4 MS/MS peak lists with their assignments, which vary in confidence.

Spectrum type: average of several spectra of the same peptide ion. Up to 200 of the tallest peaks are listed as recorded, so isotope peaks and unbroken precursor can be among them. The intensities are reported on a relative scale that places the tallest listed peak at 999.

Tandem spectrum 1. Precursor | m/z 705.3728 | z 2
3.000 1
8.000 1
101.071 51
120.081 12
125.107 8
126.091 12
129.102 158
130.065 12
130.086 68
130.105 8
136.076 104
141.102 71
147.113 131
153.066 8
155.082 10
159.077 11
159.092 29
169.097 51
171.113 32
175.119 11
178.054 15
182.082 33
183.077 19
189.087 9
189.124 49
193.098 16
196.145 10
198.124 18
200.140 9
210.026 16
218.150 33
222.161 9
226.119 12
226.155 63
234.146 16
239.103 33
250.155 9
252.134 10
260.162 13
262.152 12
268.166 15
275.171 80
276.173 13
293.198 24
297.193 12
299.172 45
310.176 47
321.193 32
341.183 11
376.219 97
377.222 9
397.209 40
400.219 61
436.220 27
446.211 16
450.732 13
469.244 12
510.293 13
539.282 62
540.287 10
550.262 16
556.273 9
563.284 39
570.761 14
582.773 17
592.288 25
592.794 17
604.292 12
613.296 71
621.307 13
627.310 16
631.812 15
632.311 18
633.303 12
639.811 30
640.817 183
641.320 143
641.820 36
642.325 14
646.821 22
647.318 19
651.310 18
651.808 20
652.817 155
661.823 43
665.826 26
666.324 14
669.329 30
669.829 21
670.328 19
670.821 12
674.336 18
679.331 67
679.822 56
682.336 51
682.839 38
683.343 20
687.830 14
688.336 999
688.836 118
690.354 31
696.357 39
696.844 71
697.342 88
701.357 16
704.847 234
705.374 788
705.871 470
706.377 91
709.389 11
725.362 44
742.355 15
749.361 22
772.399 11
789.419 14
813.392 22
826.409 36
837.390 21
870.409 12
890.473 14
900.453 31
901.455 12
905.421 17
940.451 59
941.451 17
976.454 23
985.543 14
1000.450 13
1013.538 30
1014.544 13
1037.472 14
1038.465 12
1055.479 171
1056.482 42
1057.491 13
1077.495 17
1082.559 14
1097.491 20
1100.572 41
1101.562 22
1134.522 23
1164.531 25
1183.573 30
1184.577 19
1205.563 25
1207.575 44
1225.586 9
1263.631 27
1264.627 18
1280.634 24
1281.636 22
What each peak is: 101.071 -> immonium Q, 129.102 -> y1-H2O, 130.086 -> y1-NH3, 130.105 -> y1-H2O isotope, 136.076 -> immonium Y, 147.113 -> y1, 189.087 -> b2, 310.176 -> y2, 397.209 -> y3, 450.732 -> b8 2+, 510.293 -> y4, 701.357 -> b6, 705.374 -> prec 2+, 705.871 -> prec 2+ isotope, 706.377 -> prec 2+ 2nd isotope, 709.389 -> y6, 772.399 -> b7, 900.453 -> b8, 901.455 -> b8 isotope, 985.543 -> a9, 1013.538 -> b9, 1014.544 -> b9 isotope, 1082.559 -> b10-H2O, 1100.572 -> b10, 1101.562 -> b10 isotope, 1263.631 -> b11, 1264.627 -> b11 isotope
Matches:
* STIQRDAQLSYK | strong
Monoisotopic mass: 1408.7310 Da | Backbone bonds with an ion: 7 of 11

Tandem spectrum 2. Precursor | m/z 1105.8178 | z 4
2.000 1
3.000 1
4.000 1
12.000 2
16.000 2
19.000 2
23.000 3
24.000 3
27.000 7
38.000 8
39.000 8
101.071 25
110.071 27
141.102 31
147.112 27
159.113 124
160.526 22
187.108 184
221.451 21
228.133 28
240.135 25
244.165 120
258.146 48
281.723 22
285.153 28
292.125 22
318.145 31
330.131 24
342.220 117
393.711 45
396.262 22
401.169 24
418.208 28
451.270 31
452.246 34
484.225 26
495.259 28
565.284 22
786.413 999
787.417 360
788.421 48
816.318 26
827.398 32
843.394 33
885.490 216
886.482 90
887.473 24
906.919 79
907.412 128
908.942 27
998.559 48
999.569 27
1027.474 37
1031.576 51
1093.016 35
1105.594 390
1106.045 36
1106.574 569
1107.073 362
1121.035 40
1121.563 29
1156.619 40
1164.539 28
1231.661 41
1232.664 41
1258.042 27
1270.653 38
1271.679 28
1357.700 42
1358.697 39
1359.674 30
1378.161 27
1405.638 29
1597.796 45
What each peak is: 101.071 -> immonium Q, 110.071 -> immonium H, 147.112 -> y1, 159.113 -> a2, 187.108 -> b2, 228.133 -> int(VQ), 240.135 -> b3-H2O, 244.165 -> y2, 258.146 -> b3, 285.153 -> int(GVQ), 292.125 -> int(YQ), 318.145 -> int(PGY), 330.131 -> int(DVD), 393.711 -> y7 2+, 451.270 -> y4-H2O, 452.246 -> y4-NH3, 495.259 -> b6-H2O, 786.413 -> y7, 787.417 -> y7 isotope, 788.421 -> y7 2nd isotope, 885.490 -> y8, 886.482 -> y8 isotope, 887.473 -> y8 2nd isotope, 998.559 -> y9, 999.569 -> y9 isotope, 1156.619 -> y11, 1231.661 -> y25-NH3 2+, 1270.653 -> y12, 1357.700 -> y13, 1358.697 -> y13 isotope
Matches:
* SVAPASC[+57.0215]DVDIADHYALGVQLGVSGTPAVVLSNGTLVPGYQPPK | weak

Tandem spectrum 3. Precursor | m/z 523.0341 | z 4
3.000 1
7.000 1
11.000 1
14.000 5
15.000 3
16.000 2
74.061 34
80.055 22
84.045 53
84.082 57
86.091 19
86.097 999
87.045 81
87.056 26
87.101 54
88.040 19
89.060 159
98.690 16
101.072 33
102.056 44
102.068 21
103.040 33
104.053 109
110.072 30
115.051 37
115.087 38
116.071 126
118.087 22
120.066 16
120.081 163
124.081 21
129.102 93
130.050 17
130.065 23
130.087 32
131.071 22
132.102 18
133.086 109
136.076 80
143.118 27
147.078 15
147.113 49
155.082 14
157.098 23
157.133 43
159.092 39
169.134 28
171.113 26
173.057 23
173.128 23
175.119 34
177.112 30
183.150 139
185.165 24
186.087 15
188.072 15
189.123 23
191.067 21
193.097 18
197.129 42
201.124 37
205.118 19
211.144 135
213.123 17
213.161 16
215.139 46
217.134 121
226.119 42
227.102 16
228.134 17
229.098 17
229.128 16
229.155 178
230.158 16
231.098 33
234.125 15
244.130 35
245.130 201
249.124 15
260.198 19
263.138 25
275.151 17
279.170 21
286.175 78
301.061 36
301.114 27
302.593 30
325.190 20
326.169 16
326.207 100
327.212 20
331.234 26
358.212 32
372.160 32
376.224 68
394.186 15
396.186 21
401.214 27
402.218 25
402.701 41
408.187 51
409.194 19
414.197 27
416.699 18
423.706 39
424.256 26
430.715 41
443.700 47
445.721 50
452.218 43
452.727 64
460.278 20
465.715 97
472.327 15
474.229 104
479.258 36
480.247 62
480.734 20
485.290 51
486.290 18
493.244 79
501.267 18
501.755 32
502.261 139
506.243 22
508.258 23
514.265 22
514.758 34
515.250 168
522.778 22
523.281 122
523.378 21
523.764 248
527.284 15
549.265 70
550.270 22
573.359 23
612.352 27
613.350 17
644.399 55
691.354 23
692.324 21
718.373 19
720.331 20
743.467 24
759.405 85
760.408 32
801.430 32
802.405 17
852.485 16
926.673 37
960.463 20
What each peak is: 74.061 -> y1 2+, 84.045 -> immonium E-H2O, 84.082 -> immonium K-NH3, 86.097 -> immonium L/I, 87.056 -> immonium N, 87.101 -> immonium L/I isotope, 102.056 -> immonium E, 104.053 -> immonium M, 129.102 -> y1-H2O, 130.087 -> y1-NH3, 147.113 -> y1, 260.198 -> y2, 331.234 -> y3, 460.278 -> y4, 480.734 -> b8 2+, 573.359 -> y5, 644.399 -> y6, 743.467 -> y7, 960.463 -> b8
Matches:
* TTNNRMELMAAIVALEALK | strong
Monoisotopic mass: 2088.1071 Da | Backbone bonds with an ion: 8 of 18 | Protein match: Ribonuclease HI (rnhA, P0A7Y4) | Species: Escherichia coli

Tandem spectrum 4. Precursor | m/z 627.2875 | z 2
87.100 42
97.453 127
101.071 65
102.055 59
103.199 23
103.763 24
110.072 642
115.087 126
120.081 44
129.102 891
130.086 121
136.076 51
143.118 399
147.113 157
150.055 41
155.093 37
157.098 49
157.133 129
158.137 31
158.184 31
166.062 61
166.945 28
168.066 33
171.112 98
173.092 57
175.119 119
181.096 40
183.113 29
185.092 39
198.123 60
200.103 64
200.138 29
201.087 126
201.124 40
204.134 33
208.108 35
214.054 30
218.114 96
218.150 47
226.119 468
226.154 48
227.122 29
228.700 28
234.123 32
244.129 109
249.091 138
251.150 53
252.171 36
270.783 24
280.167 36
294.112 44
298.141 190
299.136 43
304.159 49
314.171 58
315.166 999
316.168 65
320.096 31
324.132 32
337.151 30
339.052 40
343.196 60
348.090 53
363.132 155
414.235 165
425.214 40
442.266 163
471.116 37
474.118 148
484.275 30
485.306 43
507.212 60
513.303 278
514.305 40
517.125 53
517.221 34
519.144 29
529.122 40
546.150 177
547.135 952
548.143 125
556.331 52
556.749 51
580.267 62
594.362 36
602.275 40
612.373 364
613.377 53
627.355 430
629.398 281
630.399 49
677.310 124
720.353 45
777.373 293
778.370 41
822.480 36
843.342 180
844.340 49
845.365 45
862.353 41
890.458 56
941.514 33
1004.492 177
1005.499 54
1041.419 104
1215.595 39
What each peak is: 102.055 -> immonium E, 175.119 -> y1, 185.092 -> b2-CH4SO, 249.091 -> b2, 304.159 -> y2, 602.275 -> y5-NH3, 720.353 -> y6, 777.373 -> y7, 778.370 -> y7 isotope, 890.458 -> y8
Matches:
* TM[+15.9949]N[+0.9840]LGTVSEER | strong
Monoisotopic mass: 1252.5605 Da | Backbone bonds with an ion: 6 of 10 | Protein match: Aerobic respiration control protein ArcA (arcA, P0A9Q1) | Species: Escherichia coli

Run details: Origin (species): Escherichia coli. Peptide fragmentation: HCD.